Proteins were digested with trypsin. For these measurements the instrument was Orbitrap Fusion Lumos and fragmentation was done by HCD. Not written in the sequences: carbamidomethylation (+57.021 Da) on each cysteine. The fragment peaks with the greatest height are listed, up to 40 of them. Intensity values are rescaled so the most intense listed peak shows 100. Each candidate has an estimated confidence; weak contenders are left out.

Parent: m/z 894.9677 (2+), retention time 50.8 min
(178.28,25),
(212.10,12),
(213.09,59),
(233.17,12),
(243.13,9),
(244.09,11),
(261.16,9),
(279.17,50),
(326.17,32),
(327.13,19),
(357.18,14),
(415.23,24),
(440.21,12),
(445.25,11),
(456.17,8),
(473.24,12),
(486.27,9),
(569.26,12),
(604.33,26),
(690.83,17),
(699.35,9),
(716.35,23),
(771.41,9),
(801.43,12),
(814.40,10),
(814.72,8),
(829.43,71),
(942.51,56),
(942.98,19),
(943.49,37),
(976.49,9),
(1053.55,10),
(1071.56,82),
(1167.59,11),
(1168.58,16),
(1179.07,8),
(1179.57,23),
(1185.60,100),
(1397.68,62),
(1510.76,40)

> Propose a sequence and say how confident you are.
KLSEEEILENPDLFL
Certainty: 99%

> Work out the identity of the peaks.
1185.60 b10
1071.56 b9
829.43 b7
1397.68 b12
213.09 int. PD
942.51 b8
279.17 y2
1510.76 b13
326.17 int. PDL
604.33 y5
716.35 b6
327.13 int. NPD
690.83 b12-17^2
1168.58 b10-17
357.18 int. LEN
801.43 a7
212.10 int. NP
473.24 int. PDLF
440.21 int. NPDL
244.09 int. EN
1167.59 b10-18
1053.55 b9-18
261.16 y2-18
243.13 int. EI
699.35 b12^2
456.17 int. ENPD

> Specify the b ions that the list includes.
b6, b7, b8, b9, b10, b12 and b13.

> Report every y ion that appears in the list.
y2 and y5.

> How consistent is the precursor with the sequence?
Computed m/z 894.9669, giving +0.9 ppm error.

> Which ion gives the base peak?
Ion b10 is the peak at m/z 1185.60: the first 10 residues (KLSEEEILEN), charge 1+.